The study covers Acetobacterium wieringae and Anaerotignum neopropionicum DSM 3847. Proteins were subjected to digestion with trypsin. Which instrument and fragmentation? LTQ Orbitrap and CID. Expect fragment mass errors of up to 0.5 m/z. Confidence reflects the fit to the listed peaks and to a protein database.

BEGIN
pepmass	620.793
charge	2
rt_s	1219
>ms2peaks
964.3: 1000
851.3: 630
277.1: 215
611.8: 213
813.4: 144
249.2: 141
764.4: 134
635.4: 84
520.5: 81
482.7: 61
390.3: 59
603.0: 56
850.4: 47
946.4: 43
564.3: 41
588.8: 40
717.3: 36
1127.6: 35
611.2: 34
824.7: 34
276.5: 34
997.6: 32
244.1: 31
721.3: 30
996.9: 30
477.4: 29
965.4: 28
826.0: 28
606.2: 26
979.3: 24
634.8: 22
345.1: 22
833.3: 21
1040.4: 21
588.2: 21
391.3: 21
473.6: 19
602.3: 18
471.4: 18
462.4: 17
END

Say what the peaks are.
244.1 -> y2 | 520.5 -> y4 | 635.4 -> y5 | 764.4 -> y6 | 851.3 -> y7 | 964.3 -> y8 | 482.7 -> y8^2+ | 1127.6 -> y9 | 564.3 -> y9^2+ | 277.1 -> b2 | 390.3 -> b3 | 477.4 -> b4 | 606.2 -> b5 | 721.3 -> b6 | 850.4 -> b7 | 997.6 -> b8 | 946.4 -> y8-18 | 588.2 -> b5-18 | 249.2 -> a2 | 611.8 -> precursor-18^2+ | 965.4 -> y8 13C

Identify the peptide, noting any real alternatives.
IYLSEDEM[Oxidation]PK
Conf.: very strong, 99%
Competing matches: n/a

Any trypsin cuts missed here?
It has none.